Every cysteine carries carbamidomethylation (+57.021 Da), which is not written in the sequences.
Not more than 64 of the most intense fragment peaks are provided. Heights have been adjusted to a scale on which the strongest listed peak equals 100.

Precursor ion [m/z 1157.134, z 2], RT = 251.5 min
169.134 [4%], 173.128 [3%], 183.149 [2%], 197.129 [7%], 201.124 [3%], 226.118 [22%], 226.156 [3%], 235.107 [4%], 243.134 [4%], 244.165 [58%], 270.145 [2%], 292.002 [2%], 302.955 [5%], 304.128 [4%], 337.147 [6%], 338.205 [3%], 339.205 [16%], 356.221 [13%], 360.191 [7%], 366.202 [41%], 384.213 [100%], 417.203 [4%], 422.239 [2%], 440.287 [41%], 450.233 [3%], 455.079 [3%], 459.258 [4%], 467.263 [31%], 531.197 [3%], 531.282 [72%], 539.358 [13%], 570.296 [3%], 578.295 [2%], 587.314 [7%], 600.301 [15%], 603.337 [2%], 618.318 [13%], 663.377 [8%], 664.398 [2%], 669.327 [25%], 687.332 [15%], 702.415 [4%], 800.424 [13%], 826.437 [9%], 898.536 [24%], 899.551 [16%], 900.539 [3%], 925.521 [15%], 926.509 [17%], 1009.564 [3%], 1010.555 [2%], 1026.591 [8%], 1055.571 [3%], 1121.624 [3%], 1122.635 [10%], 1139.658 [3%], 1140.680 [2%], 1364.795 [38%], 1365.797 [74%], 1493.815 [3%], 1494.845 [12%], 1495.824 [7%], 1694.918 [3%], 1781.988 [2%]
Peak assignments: 244.165 [y2+]; 440.287 [y4+]; 539.358 [y5+]; 702.415 [y6+]; 898.536 [y8+]; 1140.680 [y10+]; 1365.797 [y12+]; 1494.845 [y13+]; 1694.918 [y15+]; 1781.988 [y16+]; 226.156 [y2-H2O+]; 1010.555 [y9-NH3+]; 339.205 [internal PQI]; 360.191 [internal PVY]
Sequence: LASLFSSLEPQIQ(+0.98)PVYVPVPK
Match confidence: low
Alternative assignments: LASLFSSLEPQ(+0.98)IQPVYVPVPK, very low; LASLFSSLEPQIQPVYVPVPK isolated at M+1, very low
Protein's organism: Homo sapiens; Observed mass: 2312.253 Da

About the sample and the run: Sample source (organism): Homo sapiens. Experimental condition: material: cell line; strain: JHOS4. enzyme=trypsin. The data were collected using HCD fragmentation.